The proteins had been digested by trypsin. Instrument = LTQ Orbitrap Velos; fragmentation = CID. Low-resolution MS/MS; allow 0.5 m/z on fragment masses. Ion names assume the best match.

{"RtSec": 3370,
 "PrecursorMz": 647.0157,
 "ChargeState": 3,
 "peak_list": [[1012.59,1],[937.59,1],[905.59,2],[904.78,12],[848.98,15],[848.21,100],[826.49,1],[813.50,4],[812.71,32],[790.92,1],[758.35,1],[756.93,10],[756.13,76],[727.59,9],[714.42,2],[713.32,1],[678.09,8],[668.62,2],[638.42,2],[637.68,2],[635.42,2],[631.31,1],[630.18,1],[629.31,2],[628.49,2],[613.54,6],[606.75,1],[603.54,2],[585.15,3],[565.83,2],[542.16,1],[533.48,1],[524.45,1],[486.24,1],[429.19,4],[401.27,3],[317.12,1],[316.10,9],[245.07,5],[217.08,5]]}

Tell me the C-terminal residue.
Lysine (K)

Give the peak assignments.
| m/z | ion |
|---|---|
| 678.09 | y14^2 |
| 727.59 | y15^2 +V |
| 756.13 | y16^2 +G |
| 812.71 | y17^2 +I |
| 848.21 | y18^2 +A |
| 904.78 | y19^2 +L |
| 245.07 | b2 +ML |
| 316.10 | b3 +A |
| 429.19 | b4 +I |
| 638.42 | y6-18 |
| 217.08 | a2 |
| 401.27 | a4 |

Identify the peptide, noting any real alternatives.
MLAIGVEGGVADIGLHASTK (prob. 0.99)

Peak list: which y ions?
y14, y15, y16, y17, y18 and y19.